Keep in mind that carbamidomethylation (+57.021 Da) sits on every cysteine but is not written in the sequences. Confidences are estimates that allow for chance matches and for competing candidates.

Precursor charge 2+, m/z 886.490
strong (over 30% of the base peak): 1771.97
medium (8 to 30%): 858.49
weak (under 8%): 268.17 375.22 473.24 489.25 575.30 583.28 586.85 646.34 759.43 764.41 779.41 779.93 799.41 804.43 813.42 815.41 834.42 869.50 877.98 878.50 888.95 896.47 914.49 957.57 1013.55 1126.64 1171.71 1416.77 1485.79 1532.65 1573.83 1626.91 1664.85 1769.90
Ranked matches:
  LTAADEK(hib)VVLAAEEVK	0.90
Modified residues: hydroxyisobutyrylation on K7
Bonds covered: 9 of 15
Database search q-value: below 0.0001
Neutral mass: 1770.965 Da
Peak assignments: y3 at 375.22; y5 at 575.30; y6 at 646.34; y7 at 759.43; y8 at 858.49; y9 at 957.57; y10 at 1171.71; y14 2+ at 779.41; b7 at 815.41; b8 at 914.49; b9 at 1013.55; b10 at 1126.64; b15 2+ at 813.42; b3-H2O at 268.17; b6-H2O at 583.28; b8-H2O at 896.47; b15-H2O 2+ at 804.43; parent-NH3 2+ at 877.98; parent at 1771.97

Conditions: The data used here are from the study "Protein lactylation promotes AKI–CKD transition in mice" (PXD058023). organism=Mus musculus. Recorded for this sample: material: kidney. The protease here was trypsin. Note that the instrument was timsTOF Pro. Fragment m/z values are singly charged equivalents where a charge could be assigned, and as recorded otherwise.